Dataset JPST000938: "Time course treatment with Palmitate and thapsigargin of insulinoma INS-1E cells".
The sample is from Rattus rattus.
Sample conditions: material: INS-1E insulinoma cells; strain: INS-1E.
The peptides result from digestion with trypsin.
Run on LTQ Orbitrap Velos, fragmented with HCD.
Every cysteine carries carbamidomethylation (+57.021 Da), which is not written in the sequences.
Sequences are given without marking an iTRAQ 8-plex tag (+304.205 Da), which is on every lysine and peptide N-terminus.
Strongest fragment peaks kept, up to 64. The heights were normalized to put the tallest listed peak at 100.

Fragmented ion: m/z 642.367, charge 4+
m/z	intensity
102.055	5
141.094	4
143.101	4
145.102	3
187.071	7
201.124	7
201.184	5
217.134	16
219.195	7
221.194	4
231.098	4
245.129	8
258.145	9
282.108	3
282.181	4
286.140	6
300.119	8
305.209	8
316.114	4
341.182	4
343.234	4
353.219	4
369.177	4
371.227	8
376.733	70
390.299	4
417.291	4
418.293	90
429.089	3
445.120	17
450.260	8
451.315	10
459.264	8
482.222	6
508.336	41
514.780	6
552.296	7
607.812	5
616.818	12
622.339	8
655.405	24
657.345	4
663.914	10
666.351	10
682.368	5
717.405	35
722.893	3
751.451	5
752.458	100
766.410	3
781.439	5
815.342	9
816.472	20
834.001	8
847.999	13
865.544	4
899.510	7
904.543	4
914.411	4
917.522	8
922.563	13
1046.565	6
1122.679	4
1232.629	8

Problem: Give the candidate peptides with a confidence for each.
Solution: {"LPSDVTEGEVISLGLPFGK": "very high, 99%"}

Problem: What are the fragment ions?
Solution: [(752.458, "y4"), (418.293, "b1"), (376.733, "y4++"), (508.336, "y2"), (717.405, "b4"), (655.405, "y3"), (816.472, "b5"), (217.134, "int(PF-CO)"), (922.563, "y6"), (451.315, "y1"), (258.145, "int(SLG)"), (917.522, "b6"), (1232.629, "b9"), (300.119, "int(PSD)"), (245.129, "int(PF)"), (305.209, "tag ion"), (371.227, "int(ISLG)"), (899.510, "b6-H2O"), (187.071, "int(EG)"), (201.124, "int(VT)"), (286.140, "int(GEV)"), (1046.565, "b7"), (102.055, "Imm-E"), (865.544, "y5"), (1122.679, "y8"), (390.299, "a1"), (316.114, "int(EGE)"), (231.098, "int(TE)"), (282.108, "int(PSD-H2O)")]

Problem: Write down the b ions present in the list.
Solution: b1, b4, b5, b6, b7 and b9.

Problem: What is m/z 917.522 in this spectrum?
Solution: m/z 917.522 is identified as b6, representing the first 6 residues (LPSDVT), charge 1+.